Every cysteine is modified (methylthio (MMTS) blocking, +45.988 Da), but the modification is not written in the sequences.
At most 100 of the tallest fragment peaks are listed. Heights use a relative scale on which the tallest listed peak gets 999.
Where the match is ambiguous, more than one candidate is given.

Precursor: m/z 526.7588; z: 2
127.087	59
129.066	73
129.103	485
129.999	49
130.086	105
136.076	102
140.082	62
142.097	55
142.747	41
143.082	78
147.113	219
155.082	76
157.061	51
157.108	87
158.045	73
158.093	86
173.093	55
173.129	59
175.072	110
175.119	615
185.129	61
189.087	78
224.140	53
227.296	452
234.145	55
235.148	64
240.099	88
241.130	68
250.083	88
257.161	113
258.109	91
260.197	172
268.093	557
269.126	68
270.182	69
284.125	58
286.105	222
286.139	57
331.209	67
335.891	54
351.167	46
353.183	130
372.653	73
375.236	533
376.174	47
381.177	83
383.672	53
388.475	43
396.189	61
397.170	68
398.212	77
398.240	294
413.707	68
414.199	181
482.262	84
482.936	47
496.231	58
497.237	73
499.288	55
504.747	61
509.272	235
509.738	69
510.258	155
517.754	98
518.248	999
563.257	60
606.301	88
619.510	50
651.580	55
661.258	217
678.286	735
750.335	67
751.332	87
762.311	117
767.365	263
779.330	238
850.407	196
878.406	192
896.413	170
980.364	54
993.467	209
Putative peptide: REYNDTVR
Confidence: 0.99
Could also be: none close
Calculated mass: 1051.5047 Da
Backbone bonds with an ion: 6 of 7
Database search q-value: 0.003
Precursor neutral mass: 1051.503 Da
Peak assignments:
- 175.119: y1+
- 375.236: y3+
- 767.365: y6+
- 896.413: y7+
- 563.257: b4+
- 678.286: b5+
- 779.330: b6+
- 878.406: b7+
- 157.108: y1-H2O+
- 158.093: y1-NH3+
- 257.161: y2-NH3+
- 750.335: y6-NH3+
- 269.126: b2-NH3+
- 661.258: b5-NH3+
- 762.311: b6-NH3+
- 850.407: a7+
- 517.754: precursor-H2O++
- 518.248: precursor-NH3++
- 136.076: Y immonium

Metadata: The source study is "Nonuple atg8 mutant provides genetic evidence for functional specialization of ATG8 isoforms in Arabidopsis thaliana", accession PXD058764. Organism(s): Arabidopsis thaliana. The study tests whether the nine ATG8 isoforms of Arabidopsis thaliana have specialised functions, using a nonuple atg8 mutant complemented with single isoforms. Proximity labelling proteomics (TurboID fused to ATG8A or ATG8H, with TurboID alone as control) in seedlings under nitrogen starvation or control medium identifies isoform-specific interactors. Sample details: strain: Col-0; material: seedlings, 7-day-old; extract: streptavidin pull-down of biotinylated proteins, on-bead trypsin digest. The proteins had been digested by trypsin. The instrument was Orbitrap Exploris 480, and the fragmentation method was HCD.